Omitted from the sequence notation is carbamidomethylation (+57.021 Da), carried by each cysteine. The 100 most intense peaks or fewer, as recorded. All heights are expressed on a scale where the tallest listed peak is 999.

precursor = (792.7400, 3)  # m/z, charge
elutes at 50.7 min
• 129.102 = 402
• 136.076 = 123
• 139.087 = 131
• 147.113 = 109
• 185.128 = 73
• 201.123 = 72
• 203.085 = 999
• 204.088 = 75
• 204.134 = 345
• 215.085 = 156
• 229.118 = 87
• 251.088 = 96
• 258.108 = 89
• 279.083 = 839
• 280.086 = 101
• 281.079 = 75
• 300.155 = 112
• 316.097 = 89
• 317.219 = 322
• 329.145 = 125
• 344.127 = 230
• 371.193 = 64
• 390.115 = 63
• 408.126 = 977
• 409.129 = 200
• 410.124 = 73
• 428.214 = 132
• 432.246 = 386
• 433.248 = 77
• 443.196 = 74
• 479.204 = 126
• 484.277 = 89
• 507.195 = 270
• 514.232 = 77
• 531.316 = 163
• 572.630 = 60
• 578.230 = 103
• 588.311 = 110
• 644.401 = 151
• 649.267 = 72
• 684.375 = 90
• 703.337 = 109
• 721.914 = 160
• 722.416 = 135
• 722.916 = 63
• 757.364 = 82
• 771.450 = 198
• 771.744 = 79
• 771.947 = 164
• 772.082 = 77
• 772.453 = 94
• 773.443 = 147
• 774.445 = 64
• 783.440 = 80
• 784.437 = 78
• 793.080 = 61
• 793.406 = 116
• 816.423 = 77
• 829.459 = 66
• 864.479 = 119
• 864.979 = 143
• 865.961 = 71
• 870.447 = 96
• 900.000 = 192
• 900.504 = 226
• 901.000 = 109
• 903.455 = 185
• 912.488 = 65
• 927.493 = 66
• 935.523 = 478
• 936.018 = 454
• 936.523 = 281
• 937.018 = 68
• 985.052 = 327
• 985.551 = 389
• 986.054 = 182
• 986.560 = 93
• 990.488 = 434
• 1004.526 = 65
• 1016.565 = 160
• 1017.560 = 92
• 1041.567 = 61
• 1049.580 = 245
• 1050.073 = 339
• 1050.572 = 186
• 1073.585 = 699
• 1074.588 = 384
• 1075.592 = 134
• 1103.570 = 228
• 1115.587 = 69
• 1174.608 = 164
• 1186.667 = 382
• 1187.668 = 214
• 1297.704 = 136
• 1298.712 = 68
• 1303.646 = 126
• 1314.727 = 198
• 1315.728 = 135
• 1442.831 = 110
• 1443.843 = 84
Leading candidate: M[+15.9949]MEVAAADVKQLGGSVELVDIGK - 0.80 or MM[+15.9949]EVAAADVKQLGGSVELVDIGK - 0.15
Positional isomers that this scan does not fully resolve.
Source protein: Cytosolic non-specific dipeptidase (CNDP2, Q96KP4); Species: Homo sapiens; Neutral mass: 2375.198 Da
Annotated peaks (first sequence): y1-H2O = 129.102 | y1 = 147.113 | EV-CO internal = 201.123 | y2 = 204.134 | b2-CH4SO = 215.085 | EV internal = 229.118 | a2 = 251.088 | AAD internal = 258.108 | b2 = 279.083 | b2 isotope = 280.086 | EVA internal = 300.155 | y3 = 317.219 | AAAD internal = 329.145 | b3-CH4SO = 344.127 | EVAA internal = 371.193 | b3-H2O = 390.115 | b3 = 408.126 | b3 isotope = 409.129 | y4 = 432.246 | y4 isotope = 433.248 | b4-CH4SO = 443.196 | b4 = 507.195 | b5-CH4SO = 514.232 | y5 = 531.316 | b5 = 578.230 | y6 = 644.401 | b6 = 649.267 | y14++ = 721.914 | y14++ isotope = 722.416 | y14++ 2nd isotope = 722.916 | y15++ = 771.450 | y15++ isotope = 771.947 | y15++ 2nd isotope = 772.453 | y7 = 773.443 | y7 isotope = 774.445 | y17++ = 864.479 | y17++ isotope = 864.979 | y18++ = 900.000 | y18++ isotope = 900.504 | y18++ 2nd isotope = 901.000 | y19++ = 935.523 | y19++ isotope = 936.018 | y19++ 2nd isotope = 936.523 | y19++ 3rd isotope = 937.018 | y20++ = 985.052 | y20++ isotope = 985.551 | y20++ 2nd isotope = 986.054 | y20++ 3rd isotope = 986.560 | y10 = 1016.565 | y10 isotope = 1017.560 | y21++ = 1049.580 | y21++ isotope = 1050.073 | y21++ 2nd isotope = 1050.572 | y11 = 1073.585 | y11 isotope = 1074.588 | y11 2nd isotope = 1075.592 | y12 = 1186.667 | y12 isotope = 1187.668 | y13-NH3 = 1297.704 | y13-NH3 isotope = 1298.712 | b12 = 1303.646 | y13 = 1314.727 | y13 isotope = 1315.728 | y14 = 1442.831 | y14 isotope = 1443.843

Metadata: The origin of the sample is Homo sapiens. Protease used: trypsin. Fragmentation was done with HCD.